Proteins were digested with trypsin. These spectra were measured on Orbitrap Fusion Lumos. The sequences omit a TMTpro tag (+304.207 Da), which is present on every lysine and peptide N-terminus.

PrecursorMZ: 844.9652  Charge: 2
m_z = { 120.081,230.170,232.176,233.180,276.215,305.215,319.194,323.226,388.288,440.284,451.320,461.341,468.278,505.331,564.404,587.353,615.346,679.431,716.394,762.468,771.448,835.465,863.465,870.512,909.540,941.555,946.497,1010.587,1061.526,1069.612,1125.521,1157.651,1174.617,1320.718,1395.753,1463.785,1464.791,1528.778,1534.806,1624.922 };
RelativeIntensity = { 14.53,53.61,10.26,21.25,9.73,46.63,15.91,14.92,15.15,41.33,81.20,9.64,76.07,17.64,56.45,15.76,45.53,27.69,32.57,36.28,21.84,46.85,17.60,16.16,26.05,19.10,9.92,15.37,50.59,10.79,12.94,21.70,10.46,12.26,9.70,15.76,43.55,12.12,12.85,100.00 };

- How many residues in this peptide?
  8 residues in total.

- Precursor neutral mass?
  Using (m/z − 1.00728) × 2, the mass is 1687.916 Da.

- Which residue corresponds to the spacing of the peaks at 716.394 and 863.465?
  Delta = 147.071; match: phenylalanine (F) (residue mass 147.068).

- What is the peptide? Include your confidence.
  YFTFM(ox)DLK
ID confidence: 0.99

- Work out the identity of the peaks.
  120.08 immonium F, 305.22 cleaved tag, 440.28 a1, 451.32 y1, 468.28 b1, 564.40 y2, 587.35 a2, 615.35 b2, 679.43 y3, 716.39 b3, 762.47 y4-CH4SO, 835.47 a4, 863.47 b4, 909.54 y5-CH4SO, 946.50 b5-CH4SO, 1010.59 y6-CH4SO, 1061.53 b6-CH4SO, 1125.52 b6, 1157.65 y7-CH4SO, 1174.62 b7-CH4SO